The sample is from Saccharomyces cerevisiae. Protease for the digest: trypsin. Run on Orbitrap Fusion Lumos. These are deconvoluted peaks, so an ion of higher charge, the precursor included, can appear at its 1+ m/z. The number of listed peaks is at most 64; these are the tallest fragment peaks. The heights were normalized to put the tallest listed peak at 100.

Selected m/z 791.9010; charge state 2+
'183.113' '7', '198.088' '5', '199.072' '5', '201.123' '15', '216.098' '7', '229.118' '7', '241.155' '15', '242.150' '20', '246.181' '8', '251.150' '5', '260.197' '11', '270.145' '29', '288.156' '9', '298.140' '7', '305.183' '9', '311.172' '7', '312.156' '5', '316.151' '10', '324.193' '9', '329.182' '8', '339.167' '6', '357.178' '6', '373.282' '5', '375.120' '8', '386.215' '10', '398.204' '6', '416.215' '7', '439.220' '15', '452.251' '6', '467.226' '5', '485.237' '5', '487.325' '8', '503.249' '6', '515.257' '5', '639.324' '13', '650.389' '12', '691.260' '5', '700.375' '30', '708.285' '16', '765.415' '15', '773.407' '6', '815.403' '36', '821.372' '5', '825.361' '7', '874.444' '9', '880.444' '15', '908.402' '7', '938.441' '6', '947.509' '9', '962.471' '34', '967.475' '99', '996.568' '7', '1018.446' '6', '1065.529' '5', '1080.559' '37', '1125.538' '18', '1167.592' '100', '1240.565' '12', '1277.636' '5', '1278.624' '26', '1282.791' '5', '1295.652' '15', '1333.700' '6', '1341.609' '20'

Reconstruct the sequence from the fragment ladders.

The neutral mass is 1581.787 Da for the 2+ precursor at m/z 791.9010.

y series from the C-terminal end, starting value H2O + H+ (19.018):
y2 260.197: +241.179 = possibly K + L/I
y3 373.282: +113.085 = L/I
y4 487.325: +114.043 = N
y5 650.389: +163.064 = Y
y6 765.415: +115.026 = D
y7 880.444: +115.029 = D
y8 967.475: +87.031 = S
y9 1080.559: +113.084 = L/I
y10 1167.592: +87.033 = S
y11 1295.652: +128.060 = Q
The gap from the last y ion to the whole peptide (MH+) is 287.14, which corresponds to possibly M + R, or T + W

b series (read from the N-terminus; start 1.007, a proton):
b? 288.156: +287.149 = possibly M + R
b? 416.215: +128.059 = Q
b? 503.249: +87.034 = S

Putting the steps together: <287.149>QSLSDDYNL<241.179>. This is not a full sequence. L stands for leucine or isoleucine, which have the same mass.

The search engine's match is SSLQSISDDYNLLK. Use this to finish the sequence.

Gap 287.149 -> SSL (287.148)
Gap 241.179 -> LK (241.179)
Total: 1581.789 Da calculated, 1581.787 Da from the precursor.

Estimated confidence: confident, 98%
Matched peaks: internal-SL-H2O 183.11, internal-QS-H2O 198.09, internal-SL 201.12, internal-QS 216.10, internal-LQ 242.15, y2 260.20, b3-H2O 270.15, b3 288.16, internal-ISD-H2O 298.14, internal-SLQ-H2O 311.17, internal-ISD 316.15, internal-SLQ 329.18, y3 373.28, b4-H2O 398.20, b4 416.22, b5-H2O 485.24, y4 487.33, b5 503.25, y11-H2O²⁺ 639.32, y5 650.39, y6 765.42, y7 880.44, y8 967.48, y9 1080.56, y10 1167.59, y11-H2O 1277.64, y11-NH3 1278.62, y11 1295.65